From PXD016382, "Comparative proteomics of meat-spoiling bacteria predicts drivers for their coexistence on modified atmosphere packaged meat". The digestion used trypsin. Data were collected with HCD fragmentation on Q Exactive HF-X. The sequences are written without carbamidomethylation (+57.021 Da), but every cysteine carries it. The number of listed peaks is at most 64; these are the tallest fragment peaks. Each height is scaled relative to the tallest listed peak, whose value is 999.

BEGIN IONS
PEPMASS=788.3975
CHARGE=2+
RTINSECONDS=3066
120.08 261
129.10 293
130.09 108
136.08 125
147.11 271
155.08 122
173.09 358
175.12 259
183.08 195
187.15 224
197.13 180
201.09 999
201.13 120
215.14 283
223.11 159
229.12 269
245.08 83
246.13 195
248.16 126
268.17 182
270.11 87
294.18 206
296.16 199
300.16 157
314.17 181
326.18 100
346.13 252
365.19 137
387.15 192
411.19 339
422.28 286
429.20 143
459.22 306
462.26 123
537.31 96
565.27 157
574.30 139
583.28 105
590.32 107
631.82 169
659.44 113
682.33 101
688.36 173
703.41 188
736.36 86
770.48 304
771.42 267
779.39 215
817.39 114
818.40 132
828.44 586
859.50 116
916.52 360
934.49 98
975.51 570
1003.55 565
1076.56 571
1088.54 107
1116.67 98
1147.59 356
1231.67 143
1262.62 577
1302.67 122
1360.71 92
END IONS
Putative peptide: EAIDATFGSFDKFK [0.99]
Formula: C73H106N16O23
Monoisotopic mass: 1574.7617 Da
Mass error: +11.9 ppm
Share of listed intensity explained: 57%
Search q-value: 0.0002
Precursor neutral mass: 1574.780 Da
Annotation:
F immonium 120.08
y1-H2O 129.10
y1-NH3 130.09
y1 147.11
a2 173.09
b2-H2O 183.08
b2 201.09
internal ID-CO 201.13
internal ID 229.12
y2 294.18
b3-H2O 296.16
internal AID 300.16
b3 314.17
b4-H2O 411.19
y3 422.28
b4 429.20
y4 537.31
y10^2+ 574.30
b6-H2O 583.28
y11^2+ 631.82
y12^2+ 688.36
y6 771.42
precursor-H2O^2+ 779.39
y7 828.44
y8 975.51
y9 1076.56
y10 1147.59
y11 1262.62
Probable second peptide in the scan: ITEDLSGGVLQDVTK, 2+, precursor 787.93. Ions: b2 215.14, y2 248.16, b4 459.22, y4 462.26, y5 590.32, y6 703.41, y8 859.50, y9 916.52, y10 1003.55, y12 1231.67, y13 1360.71